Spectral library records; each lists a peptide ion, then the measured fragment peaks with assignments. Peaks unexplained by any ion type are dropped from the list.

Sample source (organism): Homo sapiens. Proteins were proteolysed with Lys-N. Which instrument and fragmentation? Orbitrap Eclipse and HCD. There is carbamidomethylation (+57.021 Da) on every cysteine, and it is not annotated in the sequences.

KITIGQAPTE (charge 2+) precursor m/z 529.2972
  148.061:572 (y1)
  169.097:149 (int. AP)
  171.113:222 (int. IG)
  181.097:114 (int. PT-H2O)
  199.107:432 (int. PT)
  231.098:140 (y2-H2O)
  249.108:432 (y2)
  328.151:340 (y3-H2O)
  346.159:999 (y3)
  417.200:167 (y4)
  456.317:191 (b4)
  641.399:352 (b6)
  684.438:304 (a7)
  712.430:589 (b7)
Conf.: confident